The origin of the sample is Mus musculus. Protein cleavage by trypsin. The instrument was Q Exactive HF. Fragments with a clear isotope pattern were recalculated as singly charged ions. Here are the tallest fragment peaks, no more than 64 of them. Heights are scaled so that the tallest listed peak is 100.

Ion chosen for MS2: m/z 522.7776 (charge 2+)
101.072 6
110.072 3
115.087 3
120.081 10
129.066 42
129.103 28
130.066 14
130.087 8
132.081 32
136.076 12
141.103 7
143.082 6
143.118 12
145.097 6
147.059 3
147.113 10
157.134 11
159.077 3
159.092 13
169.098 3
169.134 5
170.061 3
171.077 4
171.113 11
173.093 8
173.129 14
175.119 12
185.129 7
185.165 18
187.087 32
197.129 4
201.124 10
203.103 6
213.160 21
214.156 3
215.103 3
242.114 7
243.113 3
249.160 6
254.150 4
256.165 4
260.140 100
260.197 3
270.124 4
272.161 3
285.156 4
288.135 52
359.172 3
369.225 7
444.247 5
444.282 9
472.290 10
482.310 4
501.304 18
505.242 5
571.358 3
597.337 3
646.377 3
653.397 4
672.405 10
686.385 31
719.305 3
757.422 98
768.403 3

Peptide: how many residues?
It has 10 residues.

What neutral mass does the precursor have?
Using (m/z − 1.00728) × 2, the mass is 1043.541 Da.

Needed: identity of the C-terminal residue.
Lysine, written K.

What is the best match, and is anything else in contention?
TWAGQGPSLK, 0.99

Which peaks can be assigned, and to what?
101.072: imm(Q), 129.066: internal AG, 129.103: y1-H2O, 130.087: y1-NH3, 147.113: y1, 159.092: imm(W), 173.129: internal SL-CO, 201.124: internal SL, 242.114: internal GPS, 260.140: a2, 260.197: y2, 270.124: b2-H2O, 288.135: b2, 359.172: b3, 444.282: y4, 501.304: y5, 686.385: y7, 757.422: y8

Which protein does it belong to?
DEAH (Asp-Glu-Ala-His) box polypeptide 37 (Dhx37, Q6NZL1), residues 835 to 844.

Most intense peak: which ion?
The signal at m/z 260.140 is annotated a2: the first 2 residues (TW), charge 1+, minus CO.

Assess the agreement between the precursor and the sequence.
The calculated m/z equals 522.7773; accordingly, the error equals +0.6 ppm.